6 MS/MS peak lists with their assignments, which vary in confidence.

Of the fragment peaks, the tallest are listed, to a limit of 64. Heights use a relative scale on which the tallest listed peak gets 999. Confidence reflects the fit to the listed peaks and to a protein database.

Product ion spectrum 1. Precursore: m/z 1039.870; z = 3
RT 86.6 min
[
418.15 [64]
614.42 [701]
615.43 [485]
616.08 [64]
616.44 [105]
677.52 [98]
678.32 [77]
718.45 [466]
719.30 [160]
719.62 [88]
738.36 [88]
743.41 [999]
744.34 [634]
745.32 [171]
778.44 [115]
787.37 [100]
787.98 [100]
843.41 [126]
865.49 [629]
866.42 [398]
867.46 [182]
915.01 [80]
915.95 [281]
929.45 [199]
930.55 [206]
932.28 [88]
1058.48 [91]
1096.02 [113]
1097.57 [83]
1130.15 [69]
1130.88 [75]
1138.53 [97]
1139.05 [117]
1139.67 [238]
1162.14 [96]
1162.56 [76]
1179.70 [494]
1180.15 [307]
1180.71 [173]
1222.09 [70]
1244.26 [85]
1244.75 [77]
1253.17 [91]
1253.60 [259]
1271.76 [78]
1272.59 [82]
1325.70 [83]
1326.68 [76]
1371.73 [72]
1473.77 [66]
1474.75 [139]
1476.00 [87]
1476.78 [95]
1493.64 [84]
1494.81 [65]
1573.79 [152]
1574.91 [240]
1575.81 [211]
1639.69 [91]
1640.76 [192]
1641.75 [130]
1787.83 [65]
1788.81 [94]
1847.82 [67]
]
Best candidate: [TMTpro]-DQAVFPQN[Deamidated]GLVVSSVDVQSVEPVDQR
Probability: 0.85
Alternatives: other (confidence 0.15)
Modifications: a TMTpro tag on the N-terminus and deamidation on N8
Cleavages seen: 10 of 25
Fragment ions:
[
418.15 [64] "y3"
614.42 [701] "y5"
615.43 [485] "?"
616.08 [64] "?"
616.44 [105] "?"
677.52 [98] "?"
678.32 [77] "?"
718.45 [466] "b4"
719.30 [160] "b4 M+1"
719.62 [88] "?"
738.36 [88] "?"
743.41 [999] "y6"
744.34 [634] "?"
745.32 [171] "?"
778.44 [115] "?"
787.37 [100] "?"
787.98 [100] "?"
843.41 [126] "?"
865.49 [629] "b5"
866.42 [398] "b5 M+1"
867.46 [182] "?"
915.01 [80] "b15-H2O 2+"
915.95 [281] "?"
929.45 [199] "y8"
930.55 [206] "?"
932.28 [88] "?"
1058.48 [91] "?"
1096.02 [113] "?"
1097.57 [83] "?"
1130.15 [69] "?"
1130.88 [75] "?"
1138.53 [97] "?"
1139.05 [117] "b19 2+"
1139.67 [238] "y10-NH3"
1162.14 [96] "?"
1162.56 [76] "?"
1179.70 [494] "?"
1180.15 [307] "?"
1180.71 [173] "?"
1222.09 [70] "?"
1244.26 [85] "?"
1244.75 [77] "b9-H2O"
1253.17 [91] "?"
1253.60 [259] "y11-H2O"
1271.76 [78] "y11"
1272.59 [82] "?"
1325.70 [83] "?"
1326.68 [76] "?"
1371.73 [72] "?"
1473.77 [66] "?"
1474.75 [139] "b11"
1476.00 [87] "?"
1476.78 [95] "?"
1493.64 [84] "?"
1494.81 [65] "?"
1573.79 [152] "b12"
1574.91 [240] "?"
1575.81 [211] "?"
1639.69 [91] "?"
1640.76 [192] "?"
1641.75 [130] "?"
1787.83 [65] "?"
1788.81 [94] "?"
1847.82 [67] "?"
]

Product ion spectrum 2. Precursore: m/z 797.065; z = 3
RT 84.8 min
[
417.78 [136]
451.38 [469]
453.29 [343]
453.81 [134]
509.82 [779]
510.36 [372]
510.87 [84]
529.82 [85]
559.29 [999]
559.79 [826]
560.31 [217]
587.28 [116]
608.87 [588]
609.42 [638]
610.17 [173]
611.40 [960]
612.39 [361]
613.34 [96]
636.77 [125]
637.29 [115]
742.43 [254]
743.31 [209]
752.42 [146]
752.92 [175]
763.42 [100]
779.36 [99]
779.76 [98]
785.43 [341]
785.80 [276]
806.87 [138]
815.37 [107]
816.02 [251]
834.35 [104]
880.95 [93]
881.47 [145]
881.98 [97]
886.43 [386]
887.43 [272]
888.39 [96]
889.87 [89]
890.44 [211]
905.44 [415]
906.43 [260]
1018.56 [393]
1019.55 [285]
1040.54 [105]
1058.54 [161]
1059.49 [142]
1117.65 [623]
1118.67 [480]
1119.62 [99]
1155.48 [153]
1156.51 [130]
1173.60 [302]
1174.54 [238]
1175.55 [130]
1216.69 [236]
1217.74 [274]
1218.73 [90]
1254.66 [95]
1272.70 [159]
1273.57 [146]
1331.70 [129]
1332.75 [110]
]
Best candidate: [TMTpro]-DDDIAALVVDN[Deamidated]GSGMC[Carbamidomethyl]K[TMTpro]
Probability: 0.95
Alternatives: -
Modifications: a TMTpro tag on the N-terminus, deamidation on N11, carbamidomethylation on C16 and a TMTpro tag on K17
Cleavages seen: 11 of 16
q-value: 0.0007
Fragment ions:
[
417.78 [136] "?"
451.38 [469] "y1"
453.29 [343] "?"
453.81 [134] "?"
509.82 [779] "?"
510.36 [372] "?"
510.87 [84] "?"
529.82 [85] "y7 2+"
559.29 [999] "b8 2+"
559.79 [826] "?"
560.31 [217] "?"
587.28 [116] "y8 2+"
608.87 [588] "b9 2+"
609.42 [638] "?"
610.17 [173] "?"
611.40 [960] "y2"
612.39 [361] "y2 M+1"
613.34 [96] "?"
636.77 [125] "y9 2+"
637.29 [115] "?"
742.43 [254] "y3"
743.31 [209] "?"
752.42 [146] "b12 2+"
752.92 [175] "?"
763.42 [100] "b4"
779.36 [99] "?"
779.76 [98] "?"
785.43 [341] "?"
785.80 [276] "?"
806.87 [138] "?"
815.37 [107] "?"
816.02 [251] "?"
834.35 [104] "b5"
880.95 [93] "b15-H2O 2+"
881.47 [145] "?"
881.98 [97] "?"
886.43 [386] "y5"
887.43 [272] "?"
888.39 [96] "?"
889.87 [89] "b15 2+"
890.44 [211] "?"
905.44 [415] "b6"
906.43 [260] "b6 M+1"
1018.56 [393] "b7"
1019.55 [285] "b7 M+1"
1040.54 [105] "y7-H2O"
1058.54 [161] "y7"
1059.49 [142] "?"
1117.65 [623] "b8"
1118.67 [480] "b8 M+1"
1119.62 [99] "?"
1155.48 [153] "?"
1156.51 [130] "?"
1173.60 [302] "y8"
1174.54 [238] "y8 M+1"
1175.55 [130] "?"
1216.69 [236] "b9"
1217.74 [274] "?"
1218.73 [90] "?"
1254.66 [95] "y9-H2O"
1272.70 [159] "y9"
1273.57 [146] "y9 M+1"
1331.70 [129] "b10"
1332.75 [110] "b10 M+1"
]

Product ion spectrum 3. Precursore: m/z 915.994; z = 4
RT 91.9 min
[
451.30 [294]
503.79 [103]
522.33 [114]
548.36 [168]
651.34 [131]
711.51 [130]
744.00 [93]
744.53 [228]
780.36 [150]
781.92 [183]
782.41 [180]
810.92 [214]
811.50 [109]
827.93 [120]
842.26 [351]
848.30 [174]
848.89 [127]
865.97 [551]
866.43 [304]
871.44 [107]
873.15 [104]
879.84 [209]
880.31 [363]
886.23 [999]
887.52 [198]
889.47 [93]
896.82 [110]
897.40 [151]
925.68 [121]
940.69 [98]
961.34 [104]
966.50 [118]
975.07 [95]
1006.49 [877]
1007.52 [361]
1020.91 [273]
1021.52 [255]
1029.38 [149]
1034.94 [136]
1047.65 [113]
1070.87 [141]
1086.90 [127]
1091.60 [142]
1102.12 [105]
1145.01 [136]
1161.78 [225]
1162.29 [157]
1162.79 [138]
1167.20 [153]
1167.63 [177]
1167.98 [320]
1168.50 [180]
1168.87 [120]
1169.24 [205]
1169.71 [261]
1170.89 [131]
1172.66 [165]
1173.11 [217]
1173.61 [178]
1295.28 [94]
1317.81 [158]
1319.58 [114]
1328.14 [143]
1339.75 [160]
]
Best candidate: no confident match

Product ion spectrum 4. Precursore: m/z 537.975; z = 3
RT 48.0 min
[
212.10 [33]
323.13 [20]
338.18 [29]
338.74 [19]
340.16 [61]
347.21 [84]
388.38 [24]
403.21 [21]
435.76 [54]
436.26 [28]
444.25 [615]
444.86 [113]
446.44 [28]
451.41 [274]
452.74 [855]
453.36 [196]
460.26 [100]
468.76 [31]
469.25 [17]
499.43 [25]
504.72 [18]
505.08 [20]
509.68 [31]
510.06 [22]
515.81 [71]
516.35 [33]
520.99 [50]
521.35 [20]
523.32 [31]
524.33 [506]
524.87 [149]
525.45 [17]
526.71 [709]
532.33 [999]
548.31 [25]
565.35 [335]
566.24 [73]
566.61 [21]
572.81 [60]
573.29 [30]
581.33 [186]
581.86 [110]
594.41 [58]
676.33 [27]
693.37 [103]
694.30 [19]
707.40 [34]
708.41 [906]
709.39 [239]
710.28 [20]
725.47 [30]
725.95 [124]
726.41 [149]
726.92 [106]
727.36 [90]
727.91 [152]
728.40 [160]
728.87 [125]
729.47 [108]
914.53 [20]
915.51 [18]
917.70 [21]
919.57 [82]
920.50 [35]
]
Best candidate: [TMTpro]-FAANPNQNK[TMTpro]
Probability: 0.90
Alternatives: -
Modifications: a TMTpro tag on the N-terminus and a TMTpro tag on K9
Cleavages seen: 7 of 8
Fragment ions:
[
212.10 [33] "?"
323.13 [20] "?"
338.18 [29] "?"
338.74 [19] "?"
340.16 [61] "?"
347.21 [84] "y3 2+"
388.38 [24] "?"
403.21 [21] "b5 2+"
435.76 [54] "?"
436.26 [28] "?"
444.25 [615] "?"
444.86 [113] "?"
446.44 [28] "?"
451.41 [274] "y1"
452.74 [855] "y5 2+"
453.36 [196] "?"
460.26 [100] "b6 2+"
468.76 [31] "?"
469.25 [17] "?"
499.43 [25] "?"
504.72 [18] "?"
505.08 [20] "?"
509.68 [31] "?"
510.06 [22] "y6 2+"
515.81 [71] "?"
516.35 [33] "?"
520.99 [50] "?"
521.35 [20] "?"
523.32 [31] "b2"
524.33 [506] "b7 2+"
524.87 [149] "?"
525.45 [17] "?"
526.71 [709] "?"
532.33 [999] "precursor-H2O 3+"
548.31 [25] "y2-NH3"
565.35 [335] "y2"
566.24 [73] "y2 M+1"
566.61 [21] "?"
572.81 [60] "?"
573.29 [30] "?"
581.33 [186] "?"
581.86 [110] "?"
594.41 [58] "b3"
676.33 [27] "?"
693.37 [103] "y3"
694.30 [19] "y3 M+1"
707.40 [34] "?"
708.41 [906] "b4"
709.39 [239] "b4 M+1"
710.28 [20] "?"
725.47 [30] "?"
725.95 [124] "?"
726.41 [149] "?"
726.92 [106] "?"
727.36 [90] "?"
727.91 [152] "?"
728.40 [160] "?"
728.87 [125] "?"
729.47 [108] "?"
914.53 [20] "?"
915.51 [18] "?"
917.70 [21] "?"
919.57 [82] "b6"
920.50 [35] "b6 M+1"
]

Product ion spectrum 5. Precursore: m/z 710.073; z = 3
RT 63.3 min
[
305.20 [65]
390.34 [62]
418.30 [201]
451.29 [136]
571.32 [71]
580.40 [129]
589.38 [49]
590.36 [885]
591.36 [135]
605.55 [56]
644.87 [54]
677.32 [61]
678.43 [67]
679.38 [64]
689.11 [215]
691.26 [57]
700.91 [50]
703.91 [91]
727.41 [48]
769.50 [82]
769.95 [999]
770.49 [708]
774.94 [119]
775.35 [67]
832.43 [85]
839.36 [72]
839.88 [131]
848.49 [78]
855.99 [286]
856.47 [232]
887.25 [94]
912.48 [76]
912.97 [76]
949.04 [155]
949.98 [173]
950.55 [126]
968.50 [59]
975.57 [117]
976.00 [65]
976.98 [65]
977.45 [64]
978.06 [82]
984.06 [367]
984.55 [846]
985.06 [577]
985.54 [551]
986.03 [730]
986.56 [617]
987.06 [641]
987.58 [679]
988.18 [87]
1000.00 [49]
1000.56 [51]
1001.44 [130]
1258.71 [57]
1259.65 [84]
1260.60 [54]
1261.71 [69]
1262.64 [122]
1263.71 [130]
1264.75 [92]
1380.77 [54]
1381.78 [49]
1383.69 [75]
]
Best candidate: [TMTpro]-IGN[Deamidated]SYFK[TMTpro]EEK[TMTpro]
Probability: 0.98
Alternatives: -
Modifications: a TMTpro tag on the N-terminus, deamidation on N3, a TMTpro tag on K7 and a TMTpro tag on K10
Cleavages seen: 7 of 9
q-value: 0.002
Fragment ions:
[
305.20 [65] "?"
390.34 [62] "a1"
418.30 [201] "b1"
451.29 [136] "y1"
571.32 [71] "?"
580.40 [129] "y2"
589.38 [49] "?"
590.36 [885] "b3"
591.36 [135] "b3 M+1"
605.55 [56] "?"
644.87 [54] "y5 2+"
677.32 [61] "b4"
678.43 [67] "?"
679.38 [64] "?"
689.11 [215] "?"
691.26 [57] "?"
700.91 [50] "?"
703.91 [91] "?"
727.41 [48] "?"
769.50 [82] "?"
769.95 [999] "y7 2+"
770.49 [708] "?"
774.94 [119] "b8 2+"
775.35 [67] "?"
832.43 [85] "?"
839.36 [72] "?"
839.88 [131] "b9 2+"
848.49 [78] "?"
855.99 [286] "y9 2+"
856.47 [232] "?"
887.25 [94] "?"
912.48 [76] "?"
912.97 [76] "?"
949.04 [155] "?"
949.98 [173] "?"
950.55 [126] "?"
968.50 [59] "?"
975.57 [117] "?"
976.00 [65] "?"
976.98 [65] "?"
977.45 [64] "?"
978.06 [82] "?"
984.06 [367] "?"
984.55 [846] "?"
985.06 [577] "?"
985.54 [551] "?"
986.03 [730] "?"
986.56 [617] "?"
987.06 [641] "?"
987.58 [679] "b6"
988.18 [87] "?"
1000.00 [49] "?"
1000.56 [51] "?"
1001.44 [130] "?"
1258.71 [57] "?"
1259.65 [84] "?"
1260.60 [54] "?"
1261.71 [69] "?"
1262.64 [122] "?"
1263.71 [130] "?"
1264.75 [92] "?"
1380.77 [54] "?"
1381.78 [49] "?"
1383.69 [75] "?"
]

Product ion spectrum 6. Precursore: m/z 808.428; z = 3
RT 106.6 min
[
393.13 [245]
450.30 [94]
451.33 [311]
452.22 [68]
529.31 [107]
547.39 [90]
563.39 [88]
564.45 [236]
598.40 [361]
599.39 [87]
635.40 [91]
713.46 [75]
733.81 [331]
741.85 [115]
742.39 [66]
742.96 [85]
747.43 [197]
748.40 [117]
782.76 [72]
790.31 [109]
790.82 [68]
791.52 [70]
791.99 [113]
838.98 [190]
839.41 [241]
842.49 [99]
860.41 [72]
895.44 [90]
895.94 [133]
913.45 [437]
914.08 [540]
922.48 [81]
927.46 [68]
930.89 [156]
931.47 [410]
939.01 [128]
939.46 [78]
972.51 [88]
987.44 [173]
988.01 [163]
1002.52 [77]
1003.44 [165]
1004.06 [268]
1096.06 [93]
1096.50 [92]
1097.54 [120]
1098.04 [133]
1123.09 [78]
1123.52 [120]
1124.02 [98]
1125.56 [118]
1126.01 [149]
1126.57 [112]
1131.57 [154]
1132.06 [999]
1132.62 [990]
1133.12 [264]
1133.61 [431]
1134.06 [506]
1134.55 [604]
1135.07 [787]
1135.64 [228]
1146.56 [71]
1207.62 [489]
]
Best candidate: [TMTpro]-LEAELGNMQGLVEDFK[TMTpro] + a sodium ion in place of a proton (+21.982 Da) (site open)
Probability: 0.40
Alternatives: other (confidence 0.60)
Fragment ions:
[
393.13 [245] "?"
450.30 [94] "?"
451.33 [311] "y1"
452.22 [68] "y1 M+1"
529.31 [107] "b2-H2O"
547.39 [90] "b2"
563.39 [88] "?"
564.45 [236] "?"
598.40 [361] "y2"
599.39 [87] "y2 M+1"
635.40 [91] "?"
713.46 [75] "y3"
733.81 [331] "?"
741.85 [115] "?"
742.39 [66] "?"
742.96 [85] "?"
747.43 [197] "b4"
748.40 [117] "b4 M+1"
782.76 [72] "?"
790.31 [109] "?"
790.82 [68] "?"
791.52 [70] "?"
791.99 [113] "?"
838.98 [190] "?"
839.41 [241] "y12 2+"
842.49 [99] "b5-H2O"
860.41 [72] "b5"
895.44 [90] "?"
895.94 [133] "?"
913.45 [437] "b14 2+"
914.08 [540] "?"
922.48 [81] "?"
927.46 [68] "?"
930.89 [156] "?"
931.47 [410] "?"
939.01 [128] "y14 2+"
939.46 [78] "?"
972.51 [88] "?"
987.44 [173] "?"
988.01 [163] "?"
1002.52 [77] "?"
1003.44 [165] "y15 2+"
1004.06 [268] "?"
1096.06 [93] "?"
1096.50 [92] "?"
1097.54 [120] "?"
1098.04 [133] "?"
1123.09 [78] "?"
1123.52 [120] "?"
1124.02 [98] "?"
1125.56 [118] "?"
1126.01 [149] "?"
1126.57 [112] "?"
1131.57 [154] "?"
1132.06 [999] "?"
1132.62 [990] "?"
1133.12 [264] "?"
1133.61 [431] "y7"
1134.06 [506] "?"
1134.55 [604] "?"
1135.07 [787] "?"
1135.64 [228] "?"
1146.56 [71] "?"
1207.62 [489] "?"
]

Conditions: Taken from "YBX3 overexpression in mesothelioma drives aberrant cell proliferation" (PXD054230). The sample material stems from Homo sapiens. The sample: material: cultured cells; mixed conditions: mesothelioma patient-derived cell lines 7T, 8T, 13T and healthy primary control cells. The digestion used trypsin. Recorded with CID fragmentation (instrument: Orbitrap Fusion Lumos). Fragment tolerance: 0.5 m/z.